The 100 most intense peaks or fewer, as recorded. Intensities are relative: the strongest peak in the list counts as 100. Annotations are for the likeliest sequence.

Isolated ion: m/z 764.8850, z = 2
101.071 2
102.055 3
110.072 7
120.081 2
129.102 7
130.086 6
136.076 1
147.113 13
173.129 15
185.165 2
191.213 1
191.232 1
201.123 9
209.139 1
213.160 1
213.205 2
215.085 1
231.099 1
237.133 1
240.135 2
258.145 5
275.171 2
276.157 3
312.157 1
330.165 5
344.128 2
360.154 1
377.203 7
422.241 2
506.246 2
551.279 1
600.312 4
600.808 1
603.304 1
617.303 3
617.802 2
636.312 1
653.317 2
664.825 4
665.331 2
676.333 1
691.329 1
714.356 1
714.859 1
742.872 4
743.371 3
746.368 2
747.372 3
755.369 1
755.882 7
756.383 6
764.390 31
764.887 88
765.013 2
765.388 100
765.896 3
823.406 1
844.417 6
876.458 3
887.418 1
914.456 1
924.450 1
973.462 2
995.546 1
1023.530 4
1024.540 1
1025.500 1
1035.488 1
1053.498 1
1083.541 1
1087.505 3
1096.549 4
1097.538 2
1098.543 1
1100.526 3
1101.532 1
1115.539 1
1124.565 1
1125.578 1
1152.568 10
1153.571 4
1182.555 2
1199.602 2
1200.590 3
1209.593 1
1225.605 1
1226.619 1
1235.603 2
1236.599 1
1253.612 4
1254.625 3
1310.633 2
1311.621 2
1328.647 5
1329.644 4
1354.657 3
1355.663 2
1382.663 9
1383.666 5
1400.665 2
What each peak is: immonium E (102.055); immonium F (120.081); y1-18 (129.102); y1-17 (130.086); immonium Y (136.076); y1 (147.113); a2 (173.129); b2 (201.123); internal ET (231.099); y2-18 (258.145); y2 (276.157); b3-18 (312.157); b3 (330.165); y3 (377.203); y4 (506.246); y10^2 (600.312); y10^2 13C (600.808); y5 (653.317); y11^2 (664.825); y11^2 13C (665.331); y12^2 (714.356); y12^2 13C (714.859); parent-18^2 (755.882); parent-18^2 13C (756.383); parent^2 (764.887); parent^2 13C (765.388); parent^2 13C2 (765.896); b8 (876.458); y7 (887.418); b9 (1023.530); b9 13C (1024.540); y8-18 (1025.500); y9 (1100.526); y9 13C (1101.532); b10 (1152.568); b10 13C (1153.571); y10 (1199.602); b11-18 (1235.603); b11-18 13C (1236.599); b11 (1253.612); b11 13C (1254.625); y11-18 (1310.633); y11-17 (1311.621); y11 (1328.647); y11 13C (1329.644); a12 (1354.657); a12 13C (1355.663); b12 (1382.663); b12 13C (1383.666)
Peptide call: TVEVGRAYFETEK, 99%
Formula: C68H105N17O23 | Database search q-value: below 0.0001 | Order not fixed by the main ion series: G5-R6, A7-Y8

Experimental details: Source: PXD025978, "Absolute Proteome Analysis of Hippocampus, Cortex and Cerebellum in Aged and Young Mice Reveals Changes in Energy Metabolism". Source species: Mus musculus. Digestion was done with trypsin. MS/MS on Q Exactive HF, fragmentation by HCD.